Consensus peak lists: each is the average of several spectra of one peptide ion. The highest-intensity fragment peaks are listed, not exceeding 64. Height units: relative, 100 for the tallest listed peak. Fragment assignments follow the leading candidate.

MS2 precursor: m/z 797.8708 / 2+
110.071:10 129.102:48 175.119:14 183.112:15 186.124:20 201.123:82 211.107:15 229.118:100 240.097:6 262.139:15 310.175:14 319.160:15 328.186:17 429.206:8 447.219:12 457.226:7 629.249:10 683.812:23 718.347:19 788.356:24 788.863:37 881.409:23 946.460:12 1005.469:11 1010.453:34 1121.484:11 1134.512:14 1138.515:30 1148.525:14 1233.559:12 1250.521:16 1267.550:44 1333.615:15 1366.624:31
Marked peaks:
262.14: y2 +KD
319.16: y3 +G
447.22: y4 +Q
718.35: y6 +RD
881.41: y7 +Y
1010.45: y8 +E
1138.52: y9 +Q
1267.55: y10 +E
1366.62: y11 +V
683.81: y11^2
229.12: b2 +EV
328.19: b3 +V
457.23: b4 +E
1148.53: b9
429.21: y4-18
1121.48: y9-17
1250.52: y10-17
211.11: b2-18
310.18: b3-18
201.12: a2
788.86: parent-18^2
186.12: int GK
Putative peptide: EVVEQEYRDQGKD (confident)
Mods: none
Molecular formula: C66H103N19O27
Theoretical neutral mass: 1593.7271 Da
Matched intensity: 75%
Bonds covered: 9 of 12
Protein match: Glucose-6-phosphate isomerase (pgi, P0A6T1)
Order taken from the database: E1-V2, R8-D9, K12-D13

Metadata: The material is from Escherichia coli. Precursors were fragmented using HCD.